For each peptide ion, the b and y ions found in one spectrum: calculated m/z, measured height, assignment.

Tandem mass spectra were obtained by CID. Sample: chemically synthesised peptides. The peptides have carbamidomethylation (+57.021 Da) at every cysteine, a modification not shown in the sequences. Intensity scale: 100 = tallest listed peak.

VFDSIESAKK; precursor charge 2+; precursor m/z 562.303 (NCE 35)
247.144 19 b2
275.208 3 y2
346.245 3 y3
362.171 14 b3
381.721 5 y7++
433.277 17 y4
439.235 23 y8++
449.203 6 b4
512.769 63 y9++
675.404 15 y6
691.330 2 b6
762.436 36 y7
849.399 3 b8
877.463 100 y8
977.494 4 b9
1024.531 10 y9

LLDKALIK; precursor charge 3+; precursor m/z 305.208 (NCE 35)
147.113 6 y1
187.144 1 y3++
222.663 3 y4++
227.175 20 b2
260.197 6 y2
271.171 2 b5++
286.710 12 y5++
327.713 2 b6++
342.202 2 b3
344.224 100 y6++
373.281 4 y3
384.255 2 b7++
400.766 98 y7++
444.318 3 y4
470.297 1 b4
541.334 2 b5

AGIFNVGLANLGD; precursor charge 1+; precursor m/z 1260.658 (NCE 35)
602.314 9 y6
659.336 24 y7
758.404 11 y8
772.435 11 b8
843.472 19 b9
872.447 8 y9
957.515 16 b10
1019.516 9 y10
1070.599 100 b11
1127.621 19 b12

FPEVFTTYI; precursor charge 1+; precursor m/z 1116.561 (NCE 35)
374.171 4 b3
396.213 1 y3
473.239 37 b4
497.261 2 y4
620.308 31 b5
644.329 5 y5
721.356 26 b6
743.397 4 y6
822.403 24 b7
872.440 15 y7
969.493 6 y8
985.467 100 b8

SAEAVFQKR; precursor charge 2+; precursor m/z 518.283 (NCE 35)
159.076 8 b2
175.119 10 y1
288.119 14 b3
289.674 5 y4++
303.214 9 y2
339.208 6 y5++
359.156 31 b4
374.727 34 y6++
431.272 22 y3
439.248 55 y7++
458.225 15 b5
474.767 22 y8++
578.341 100 y4
605.293 7 b6
677.409 56 y5
733.352 3 b7
748.446 46 y6
861.446 4 b8
877.489 17 y7

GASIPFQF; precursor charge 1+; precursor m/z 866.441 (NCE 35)
294.145 3 y2
538.266 100 y4
573.303 2 b6
651.350 4 y5
701.362 12 b7
738.382 3 y6

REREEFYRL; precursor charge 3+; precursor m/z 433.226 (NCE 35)
132.102 2 y1
221.630 30 b3++
286.151 57 b2
288.203 11 y2
299.671 11 y4++
350.672 100 b5++
424.206 37 b6++
451.266 59 y3
505.738 54 b7++
506.764 46 y7++
571.295 22 b4
598.335 78 y4
727.377 17 y5
856.420 11 y6